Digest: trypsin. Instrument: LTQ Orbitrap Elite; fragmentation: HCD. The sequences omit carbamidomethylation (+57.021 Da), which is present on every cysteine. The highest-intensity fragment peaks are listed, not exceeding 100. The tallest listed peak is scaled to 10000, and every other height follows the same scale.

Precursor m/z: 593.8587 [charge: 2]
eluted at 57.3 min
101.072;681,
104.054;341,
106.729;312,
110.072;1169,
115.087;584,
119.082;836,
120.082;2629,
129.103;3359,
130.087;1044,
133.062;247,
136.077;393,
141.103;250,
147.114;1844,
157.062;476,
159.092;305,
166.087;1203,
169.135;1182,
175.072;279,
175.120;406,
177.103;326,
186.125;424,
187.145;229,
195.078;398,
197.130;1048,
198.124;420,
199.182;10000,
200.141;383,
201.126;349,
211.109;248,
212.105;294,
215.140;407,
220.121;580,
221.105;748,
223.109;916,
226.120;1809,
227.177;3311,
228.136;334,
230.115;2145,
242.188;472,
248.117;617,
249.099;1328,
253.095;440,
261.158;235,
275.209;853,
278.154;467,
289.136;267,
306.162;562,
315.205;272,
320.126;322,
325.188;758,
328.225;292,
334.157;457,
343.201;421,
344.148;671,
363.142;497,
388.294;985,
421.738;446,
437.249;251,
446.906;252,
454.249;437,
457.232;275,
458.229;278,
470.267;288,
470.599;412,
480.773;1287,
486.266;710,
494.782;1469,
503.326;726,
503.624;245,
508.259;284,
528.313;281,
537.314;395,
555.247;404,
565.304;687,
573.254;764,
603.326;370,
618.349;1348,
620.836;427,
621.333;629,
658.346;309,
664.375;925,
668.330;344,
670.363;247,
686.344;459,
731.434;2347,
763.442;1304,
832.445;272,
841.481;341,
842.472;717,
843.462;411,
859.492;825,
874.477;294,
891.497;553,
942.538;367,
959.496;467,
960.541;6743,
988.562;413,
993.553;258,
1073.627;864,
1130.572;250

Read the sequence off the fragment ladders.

The 2+ precursor at m/z 593.8587 corresponds to a neutral mass of 1185.703 Da.

y ladder, starting at 19.018 for water plus a proton, read from the C-terminus:
y1 147.114: +128.096 = K
y2 275.209: +128.095 = K
y3 388.294: +113.085 = L/I
y4 503.326: +115.032 = D
y5 618.349: +115.023 = D
y6 731.434: +113.085 = L/I
y7 859.492: +128.058 = Q
y8 960.541: +101.049 = T
y9 1073.627: +113.086 = L/I
Step from the last y ion to MH+: 113.08 = L/I

b series (read from the N-terminus; start 1.007, a proton):
b2 227.177: +226.170 = perhaps L/I + L/I
b3 328.225: +101.048 = T

IITQLDDLKK is the matched peptide, and its calculated mass is 1185.697 Da. Telling L from I takes more than these masses.

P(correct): 99%
Peak assignments: y1 at 147.114 | y2 at 275.209 | y3 at 388.294 | y4 at 503.326 | y5 at 618.349 | y6 at 731.434 | y7 at 859.492 | y8 at 960.541 | y8^2 at 480.773 | y9 at 1073.627 | y9^2 at 537.314 | b2 at 227.177 | b3 at 328.225 | y1-18 at 129.103 | y1-17 at 130.087 | y7-18 at 841.481 | y7-17 at 842.472 | y7-17^2 at 421.738 | y8-18 at 942.538 | y9-18^2 at 528.313 | a2 at 199.182 | int. IT-28 at 187.145 | int. IT-18 at 197.130 | int. TQ-18 at 212.105 | int. IT at 215.140 | int. TQ at 230.115 | int. LK at 242.188 | int. ITQ-18 at 325.188 | int. ITQ at 343.201 | int. LDD at 344.148 | int. LDDL at 457.232 | int. TQLD at 458.229 | immonium Q at 101.072